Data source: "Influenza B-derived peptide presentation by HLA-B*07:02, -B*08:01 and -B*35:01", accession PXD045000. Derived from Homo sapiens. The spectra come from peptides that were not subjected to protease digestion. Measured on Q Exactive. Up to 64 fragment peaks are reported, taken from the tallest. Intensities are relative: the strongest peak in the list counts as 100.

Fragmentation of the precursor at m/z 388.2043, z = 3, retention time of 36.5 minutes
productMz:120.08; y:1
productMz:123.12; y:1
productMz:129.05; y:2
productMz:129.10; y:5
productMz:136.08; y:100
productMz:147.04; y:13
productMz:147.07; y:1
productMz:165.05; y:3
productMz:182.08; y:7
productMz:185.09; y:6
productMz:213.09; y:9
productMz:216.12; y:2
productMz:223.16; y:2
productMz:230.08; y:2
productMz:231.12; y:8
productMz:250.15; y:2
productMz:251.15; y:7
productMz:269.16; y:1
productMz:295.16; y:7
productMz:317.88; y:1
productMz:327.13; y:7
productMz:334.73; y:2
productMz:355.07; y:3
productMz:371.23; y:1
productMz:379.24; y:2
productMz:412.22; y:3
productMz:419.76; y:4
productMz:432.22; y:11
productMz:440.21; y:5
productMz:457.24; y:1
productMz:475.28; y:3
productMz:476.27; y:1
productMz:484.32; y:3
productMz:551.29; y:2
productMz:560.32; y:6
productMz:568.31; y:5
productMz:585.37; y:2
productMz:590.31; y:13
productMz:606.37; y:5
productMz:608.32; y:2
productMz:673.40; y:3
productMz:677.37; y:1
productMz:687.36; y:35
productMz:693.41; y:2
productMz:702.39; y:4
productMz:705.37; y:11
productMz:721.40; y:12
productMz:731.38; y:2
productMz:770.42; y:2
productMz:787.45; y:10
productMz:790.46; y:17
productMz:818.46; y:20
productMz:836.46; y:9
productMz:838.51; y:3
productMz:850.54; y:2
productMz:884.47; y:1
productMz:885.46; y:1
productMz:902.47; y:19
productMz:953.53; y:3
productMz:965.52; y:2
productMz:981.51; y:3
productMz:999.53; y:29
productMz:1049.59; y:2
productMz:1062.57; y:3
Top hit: YPDNLKHLY, probability 99%
Mods: none
Error: +7.9 ppm
Explained intensity: 55%
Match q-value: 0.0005
Source protein: Thyroid transcription factor 1-associated protein 26 (CCDC59, Q9P031)
Residues: 89-97
Protein's organism: Homo sapiens
Neutral mass: 1161.591 Da
Fragment ions: 136.08 = imm Y, 999.53 = y_8, 902.47 = y_7, 705.37 = internal PDNLKH, 432.22 = y_3, 787.45 = y_6, 213.09 = internal PD, 327.13 = internal PDN, 182.08 = y_1, 295.16 = y_2, 251.15 = internal HL, 560.32 = y_4, 185.09 = internal PD-CO, 440.21 = internal PDNL, 568.31 = internal PDNLK, 673.40 = y_5, 981.51 = b_8, 223.16 = internal HL-CO, 770.42 = y_6-NH3, 230.08 = internal DN, 379.24 = internal LKH, 731.38 = b_6